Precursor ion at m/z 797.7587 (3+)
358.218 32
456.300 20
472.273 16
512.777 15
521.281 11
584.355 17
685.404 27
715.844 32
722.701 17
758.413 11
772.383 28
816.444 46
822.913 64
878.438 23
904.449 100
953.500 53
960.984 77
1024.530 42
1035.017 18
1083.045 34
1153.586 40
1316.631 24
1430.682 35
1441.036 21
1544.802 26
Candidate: ILPFLYTLNYEAHMTGAPIAR (high)
Modified residues: none; Chemical formula: C112H171N27O29S; Precursor mass error: +3.6 ppm; Matched intensity: 79%; Backbone bonds with an ion: 13 of 20; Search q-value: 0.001; Stretches of unproven order: P3-F4, L5-Y6, G16-A17, P18-R21
Interpreted peaks: b15++ at 904.449, y17++ at 960.984, y15++ at 822.913, y9 at 953.500, y8 at 816.444, y10 at 1024.530, y11 at 1153.586, y13 at 1430.682, y19++ at 1083.045, y13++ at 715.844, y14++ at 772.383, y7 at 685.404, y12 at 1316.631, y4 at 456.300, y6 at 584.355, y10++ at 512.777

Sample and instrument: The sample material stems from Arabidopsis thaliana. In vivo substrate trapping of the chloroplast chaperone CLPC1 in Arabidopsis thaliana. Rosette leaf extracts from plants expressing STREPII-tagged CLPC1 wild type or a Walker B trap mutant were affinity purified and analysed by gel-slice LC-MS/MS to find enriched interactors. Sample conditions: material: rosette leaf, StrepTactin affinity eluate. Proteolytic enzyme: trypsin. Instrument | Q Exactive.